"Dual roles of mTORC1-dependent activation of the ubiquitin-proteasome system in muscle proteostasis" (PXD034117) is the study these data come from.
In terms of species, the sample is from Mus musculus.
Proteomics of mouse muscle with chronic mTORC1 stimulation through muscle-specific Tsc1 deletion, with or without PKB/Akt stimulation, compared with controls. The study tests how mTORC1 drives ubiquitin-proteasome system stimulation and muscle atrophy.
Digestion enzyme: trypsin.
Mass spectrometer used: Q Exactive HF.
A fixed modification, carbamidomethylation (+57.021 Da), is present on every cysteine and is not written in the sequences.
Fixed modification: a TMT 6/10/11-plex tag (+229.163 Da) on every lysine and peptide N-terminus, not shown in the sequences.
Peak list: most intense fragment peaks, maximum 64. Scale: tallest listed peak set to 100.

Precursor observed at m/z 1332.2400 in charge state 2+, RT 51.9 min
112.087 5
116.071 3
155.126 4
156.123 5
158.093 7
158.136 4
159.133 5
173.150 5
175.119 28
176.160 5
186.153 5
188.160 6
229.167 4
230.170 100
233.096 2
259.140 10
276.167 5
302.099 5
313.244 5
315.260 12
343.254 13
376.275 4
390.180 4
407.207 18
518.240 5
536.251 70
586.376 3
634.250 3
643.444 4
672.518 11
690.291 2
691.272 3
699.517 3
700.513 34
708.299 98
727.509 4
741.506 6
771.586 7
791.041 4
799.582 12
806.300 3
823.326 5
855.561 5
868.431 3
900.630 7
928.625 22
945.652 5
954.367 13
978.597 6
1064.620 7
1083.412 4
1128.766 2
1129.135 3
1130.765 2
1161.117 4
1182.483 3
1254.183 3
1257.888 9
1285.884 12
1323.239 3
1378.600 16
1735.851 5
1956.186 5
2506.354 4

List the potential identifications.
IKVEKPVVEMDGDEMTR (confident)

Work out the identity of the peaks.
tag ion = 230.170, y6 = 708.299, y4 = 536.251, b2 = 700.513, y1 = 175.119, b4 = 928.625, y3 = 407.207, y12 = 1378.600, y8 = 954.367, b1 = 343.254, a1 = 315.260, b5 = 1285.884, b3 = 799.582, a2 = 672.518, y2-NH3 = 259.140, a5 = 1257.888, b13²⁺ = 1064.620, a3 = 771.586, a4 = 900.630, y1-NH3 = 158.093, b11²⁺ = 978.597, y4-H2O = 518.240, b9²⁺ = 855.561, y7 = 823.326, R-NH3 immonium = 112.087, y13 = 1735.851, y2 = 276.167, internal GDE = 302.099, b11 = 1956.186, y9 = 1083.412, y3-NH3 = 390.180, y16²⁺ = 1161.117, b8²⁺ = 791.041, y5-NH3 = 634.250, y13²⁺ = 868.431, y10 = 1182.483, y7-NH3 = 806.300, internal KVE = 586.376, precursor-H2O²⁺ = 1323.239, b14²⁺ = 1129.135, y6-NH3 = 691.272, y6-H2O = 690.291, internal MT = 233.096